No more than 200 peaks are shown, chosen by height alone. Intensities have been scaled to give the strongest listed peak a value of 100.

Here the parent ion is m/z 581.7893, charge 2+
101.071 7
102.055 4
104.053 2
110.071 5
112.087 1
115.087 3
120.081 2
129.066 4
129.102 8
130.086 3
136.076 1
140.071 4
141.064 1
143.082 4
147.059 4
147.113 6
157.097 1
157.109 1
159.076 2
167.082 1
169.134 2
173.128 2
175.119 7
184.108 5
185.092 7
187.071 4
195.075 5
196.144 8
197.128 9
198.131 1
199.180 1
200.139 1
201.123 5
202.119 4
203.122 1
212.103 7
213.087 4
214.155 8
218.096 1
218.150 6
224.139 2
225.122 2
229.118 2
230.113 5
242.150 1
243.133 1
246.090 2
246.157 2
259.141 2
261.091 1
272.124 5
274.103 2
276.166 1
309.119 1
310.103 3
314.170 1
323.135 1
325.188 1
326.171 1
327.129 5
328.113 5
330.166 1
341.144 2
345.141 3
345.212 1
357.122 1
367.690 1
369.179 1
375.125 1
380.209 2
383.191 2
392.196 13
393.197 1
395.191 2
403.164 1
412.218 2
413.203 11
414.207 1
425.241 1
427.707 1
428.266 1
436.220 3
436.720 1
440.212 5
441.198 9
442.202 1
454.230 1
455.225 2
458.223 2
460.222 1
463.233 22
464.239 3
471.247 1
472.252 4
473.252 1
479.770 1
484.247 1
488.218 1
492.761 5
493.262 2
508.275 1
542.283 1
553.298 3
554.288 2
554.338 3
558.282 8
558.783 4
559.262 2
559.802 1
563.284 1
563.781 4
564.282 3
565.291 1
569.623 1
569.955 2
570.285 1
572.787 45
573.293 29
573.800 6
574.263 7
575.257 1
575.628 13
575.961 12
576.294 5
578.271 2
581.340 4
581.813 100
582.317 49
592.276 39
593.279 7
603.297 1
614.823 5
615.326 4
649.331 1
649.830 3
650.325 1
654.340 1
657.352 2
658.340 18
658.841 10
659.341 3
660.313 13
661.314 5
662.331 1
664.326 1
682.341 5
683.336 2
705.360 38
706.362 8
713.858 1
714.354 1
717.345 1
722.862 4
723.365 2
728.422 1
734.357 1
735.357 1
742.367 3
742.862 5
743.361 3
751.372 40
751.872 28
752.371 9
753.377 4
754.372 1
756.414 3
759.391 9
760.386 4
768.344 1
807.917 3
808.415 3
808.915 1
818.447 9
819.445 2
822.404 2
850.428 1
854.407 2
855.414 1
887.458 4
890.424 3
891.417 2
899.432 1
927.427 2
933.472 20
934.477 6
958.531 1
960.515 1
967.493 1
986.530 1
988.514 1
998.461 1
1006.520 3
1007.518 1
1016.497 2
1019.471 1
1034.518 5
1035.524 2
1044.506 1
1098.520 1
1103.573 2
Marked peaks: 572.79 -> precursor-H2O++ | 592.28 -> y(5) | 705.36 -> y(6) | 573.29 -> precursor-H2O++ iso1 | 463.23 -> y(4) | 933.47 -> y(8) | 392.20 -> y(3) | 441.20 -> b(4)-NH3 | 818.45 -> y(7) | 129.10 -> y(1)-H2O | 706.36 -> y(6) iso1 | 212.10 -> b(2)-H2O | 101.07 -> a(1) | 574.26 -> y(5)-H2O | 593.28 -> y(5) iso1 | 218.15 -> y(2) | 573.80 -> precursor-H2O++ iso2 | 934.48 -> y(8) iso1 | 147.11 -> y(1) | 327.13 -> b(3)-H2O | 682.34 -> b(6)-H2O | 1034.52 -> y(9) | 328.11 -> b(3)-NH3 | 440.21 -> b(4)-H2O | 230.11 -> b(2) | 201.12 -> y(2)-NH3 | 102.06 -> imm(E) | 202.12 -> a(2) | 213.09 -> b(2)-NH3 | 345.14 -> b(3) | 553.30 -> b(5)-H2O | 464.24 -> y(4) iso1 | 130.09 -> y(1)-NH3 | 927.43 -> b(8)-H2O | 819.45 -> y(7) iso1 | 225.12 -> internal-LE-H2O | 1035.52 -> y(9) iso1 | 554.29 -> b(5)-NH3 | 229.12 -> internal-DL | 246.09 -> internal-AC[Propionamide] | 458.22 -> b(4) | 243.13 -> internal-LE | 998.46 -> b(9)-H2O | 393.20 -> y(3) iso1 | 471.25 -> internal-DLLE | 314.17 -> internal-LEA | 442.20 -> b(4)-NH3 iso1 | 330.17 -> internal-TDL | 218.10 -> internal-AC[Propionamide]-CO | 488.22 -> internal-LEAC[Propionamide] | 200.14 -> y(2)-H2O | 203.12 -> a(2) iso1
Assignment: QTDLLEAC[Propionamide]AK
Certainty: highly likely, 90%
Calculated mass: 1161.5700 Da; Error: -5.1 ppm; Intensity explained: 37%; Protein: 3-deoxy-8-phosphooctulonate synthase (Amuc_0676, B2UPX8); Residues the ladder does not order: none

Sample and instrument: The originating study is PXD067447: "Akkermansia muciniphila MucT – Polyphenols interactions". The sample derives from Akkermansia muciniphila ATCC BAA-835. Sample conditions: strain: MucT (ATCC BAA-835); material: cells; medium: basal medium; treatment: vehicle control; time: 12 h. Digestion protease: trypsin. Acquisition details: instrument Orbitrap Exploris 480, fragmentation HCD.